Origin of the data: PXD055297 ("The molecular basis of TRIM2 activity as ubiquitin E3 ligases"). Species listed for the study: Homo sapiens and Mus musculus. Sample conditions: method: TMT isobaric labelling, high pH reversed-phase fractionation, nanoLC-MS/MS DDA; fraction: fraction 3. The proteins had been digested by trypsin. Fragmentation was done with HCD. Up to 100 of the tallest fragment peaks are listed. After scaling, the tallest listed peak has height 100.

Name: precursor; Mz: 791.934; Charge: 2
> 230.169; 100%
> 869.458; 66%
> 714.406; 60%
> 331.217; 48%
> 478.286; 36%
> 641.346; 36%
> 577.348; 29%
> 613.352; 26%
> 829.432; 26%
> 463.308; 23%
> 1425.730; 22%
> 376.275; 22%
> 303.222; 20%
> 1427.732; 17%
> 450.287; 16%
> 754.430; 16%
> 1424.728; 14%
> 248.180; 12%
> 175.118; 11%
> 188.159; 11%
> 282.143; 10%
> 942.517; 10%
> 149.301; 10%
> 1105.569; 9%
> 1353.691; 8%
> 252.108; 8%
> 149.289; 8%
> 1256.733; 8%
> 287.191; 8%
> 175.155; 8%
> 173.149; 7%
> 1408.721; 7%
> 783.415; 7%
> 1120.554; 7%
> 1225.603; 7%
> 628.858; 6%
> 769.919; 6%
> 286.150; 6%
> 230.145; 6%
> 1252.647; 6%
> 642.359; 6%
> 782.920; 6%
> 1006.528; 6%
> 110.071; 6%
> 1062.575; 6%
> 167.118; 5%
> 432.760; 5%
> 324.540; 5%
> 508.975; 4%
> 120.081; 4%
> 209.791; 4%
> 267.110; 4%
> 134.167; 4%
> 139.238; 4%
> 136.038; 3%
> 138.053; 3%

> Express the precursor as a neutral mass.
1581.853 Da, found by subtracting 1.00728 from the m/z and multiplying the difference by 2.

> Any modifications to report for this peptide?
Yes, specifically a TMT 6/10/11-plex tag on the N-terminus and a TMT 6/10/11-plex tag on K9.

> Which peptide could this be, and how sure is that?
(tmt)-TFYIDHNSK(tmt), probability 99%

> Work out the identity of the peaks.
376.275 y1; 463.308 y2; 577.348 y3; 714.406 y4; 829.432 y5; 942.517 y6; 1252.647 y8; 331.217 b1; 478.286 b2; 641.346 b3; 754.430 b4; 869.458 b5; 1120.554 b7; 303.222 a1; 450.287 a2; 613.352 a3; 782.920 prec-H2O²⁺; 783.415 prec-NH3²⁺; 252.108 internal-HN; 110.071 imm. H; 120.081 imm. F; 230.169 tag ion

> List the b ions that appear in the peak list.
b1, b2, b3, b4, b5 and b7.

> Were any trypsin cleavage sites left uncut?
None present.

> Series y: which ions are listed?
y1, y2, y3, y4, y5, y6 and y8.